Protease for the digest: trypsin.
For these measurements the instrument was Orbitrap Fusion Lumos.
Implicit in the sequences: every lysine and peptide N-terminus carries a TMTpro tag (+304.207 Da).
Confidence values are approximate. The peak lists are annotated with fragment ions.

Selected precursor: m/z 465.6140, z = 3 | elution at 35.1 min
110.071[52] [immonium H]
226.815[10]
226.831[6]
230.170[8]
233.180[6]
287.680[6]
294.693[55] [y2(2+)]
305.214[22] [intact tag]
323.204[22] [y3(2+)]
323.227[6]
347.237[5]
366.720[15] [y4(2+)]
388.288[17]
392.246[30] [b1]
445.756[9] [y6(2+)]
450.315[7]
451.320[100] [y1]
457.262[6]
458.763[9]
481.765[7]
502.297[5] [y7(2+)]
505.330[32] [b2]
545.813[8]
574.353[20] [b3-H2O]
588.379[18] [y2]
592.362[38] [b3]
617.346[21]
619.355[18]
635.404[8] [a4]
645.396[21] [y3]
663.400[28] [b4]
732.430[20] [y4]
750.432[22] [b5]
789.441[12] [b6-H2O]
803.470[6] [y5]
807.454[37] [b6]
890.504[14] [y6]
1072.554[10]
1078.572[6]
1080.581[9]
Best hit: SISASGHK
Confidence: 99%
Mods: only the fixed ones
Calculated mass: 1393.8175 Da
Error: +1.9 ppm
Bonds covered: 7 of 7
Residues the ladder does not order: none